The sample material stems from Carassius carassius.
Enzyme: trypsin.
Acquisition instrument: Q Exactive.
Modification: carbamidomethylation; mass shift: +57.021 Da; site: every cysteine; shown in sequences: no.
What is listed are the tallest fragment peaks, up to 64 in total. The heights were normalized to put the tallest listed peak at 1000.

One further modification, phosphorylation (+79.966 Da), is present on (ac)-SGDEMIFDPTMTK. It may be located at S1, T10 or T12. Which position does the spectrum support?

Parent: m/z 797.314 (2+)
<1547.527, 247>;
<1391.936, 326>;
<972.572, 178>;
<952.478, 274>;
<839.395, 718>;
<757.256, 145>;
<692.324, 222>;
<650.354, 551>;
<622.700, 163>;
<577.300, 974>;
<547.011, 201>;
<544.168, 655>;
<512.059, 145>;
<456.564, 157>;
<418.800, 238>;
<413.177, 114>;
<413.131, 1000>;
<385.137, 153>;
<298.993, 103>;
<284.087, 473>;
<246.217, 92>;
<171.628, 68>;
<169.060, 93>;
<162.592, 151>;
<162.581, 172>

Supporting ion data: y5 at 577.300, y7 at 839.395 and y8 at 952.478. Fit: S1, not T10. When tested against y5 at 577.300, y7 at 839.395 and y8 at 952.478, the placement at S1 holds and the placement at T12 does not. S1 is the modified position, so the peptide reads (ac)-S(ph)GDEMIFDPTMTK.

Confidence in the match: 0.99
Fragment ions: 169.06 (b2-H3PO4) | 284.09 (b3-H3PO4) | 413.13 (b4-H3PO4) | 544.17 (b5-H3PO4) | 577.30 (y5) | 692.32 (y6) | 839.40 (y7) | 952.48 (y8)